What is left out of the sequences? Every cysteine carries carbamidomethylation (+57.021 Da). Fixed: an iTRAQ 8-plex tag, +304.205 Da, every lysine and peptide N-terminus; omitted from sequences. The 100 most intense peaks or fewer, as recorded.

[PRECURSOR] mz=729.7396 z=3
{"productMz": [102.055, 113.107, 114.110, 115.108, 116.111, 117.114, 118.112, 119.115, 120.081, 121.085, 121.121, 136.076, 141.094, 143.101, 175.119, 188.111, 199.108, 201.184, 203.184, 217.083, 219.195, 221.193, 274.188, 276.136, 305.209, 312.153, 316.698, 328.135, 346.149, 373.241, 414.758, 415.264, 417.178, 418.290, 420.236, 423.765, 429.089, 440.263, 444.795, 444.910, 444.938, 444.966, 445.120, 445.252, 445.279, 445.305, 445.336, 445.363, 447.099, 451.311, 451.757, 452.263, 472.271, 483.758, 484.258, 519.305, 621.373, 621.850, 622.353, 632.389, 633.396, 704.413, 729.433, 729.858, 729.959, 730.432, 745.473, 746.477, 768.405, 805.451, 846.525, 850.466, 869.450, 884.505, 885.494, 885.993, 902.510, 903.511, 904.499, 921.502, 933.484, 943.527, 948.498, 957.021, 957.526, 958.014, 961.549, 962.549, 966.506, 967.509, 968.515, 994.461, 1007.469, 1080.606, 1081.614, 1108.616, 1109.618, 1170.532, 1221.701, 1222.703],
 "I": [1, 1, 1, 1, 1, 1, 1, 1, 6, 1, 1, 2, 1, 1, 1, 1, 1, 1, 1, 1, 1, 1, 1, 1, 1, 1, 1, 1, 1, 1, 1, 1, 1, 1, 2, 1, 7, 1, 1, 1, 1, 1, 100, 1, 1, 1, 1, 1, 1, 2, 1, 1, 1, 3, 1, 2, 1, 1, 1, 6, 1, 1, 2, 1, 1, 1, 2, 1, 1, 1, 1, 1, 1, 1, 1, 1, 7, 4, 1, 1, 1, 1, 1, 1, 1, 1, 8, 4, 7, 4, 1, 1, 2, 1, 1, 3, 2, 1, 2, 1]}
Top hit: DVLLTDFLPTM[Oxidation]AVYIR - 99%
PTMs: oxidation on M11; Molecular formula: C94[13C]7H163N22[15N]O28S; Monoisotopic mass: 2186.1964 Da; Mass error: +0.3 ppm; Matched intensity: 34%; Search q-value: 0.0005; Source protein: Dehydrogenase/reductase SDR family member 7B (Dhrs7b, Q5RJY4); Order not fixed by the main ion series: A12-I15
Identified fragments:
y1	175.119
y5	621.373
y6	768.405
y7	869.450
y8	966.506
y8^2	483.758
b1	420.236
b2	519.305
b3	632.389
b4	745.473
b5	846.525
b6	961.549
b7	1108.616
b8	1221.701
y6-CH4SO	704.413
y7-CH4SO	805.451
y8-CH4SO	902.510
y8-H2O	948.498
y8-CH4SO^2	451.757
a7	1080.606
internal-PTM[Oxidation]A	417.178
imm(Y)	136.076
tag ion	305.209
tag reporter	113.107
tag reporter	114.110
tag reporter	115.108
tag reporter	116.111
tag reporter	117.114
tag reporter	118.112
tag reporter	119.115
tag reporter	121.121
y8-CH4SO^2 M+1	452.263
y8^2 M+1	484.258
b3 M+1	633.396
b4 M+1	746.477
y8-CH4SO M+1	903.511
b6 M+1	962.549
y8 M+1	967.509
y8 M+2	968.515
a7 M+1	1081.614
b7 M+1	1109.618
b8 M+1	1222.703

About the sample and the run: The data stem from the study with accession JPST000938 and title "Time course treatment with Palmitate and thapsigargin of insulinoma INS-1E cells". The sample was prepared from Rattus rattus. Cleavage enzyme: trypsin. The fragmentation method was HCD, and the measurements were made on LTQ Orbitrap Velos.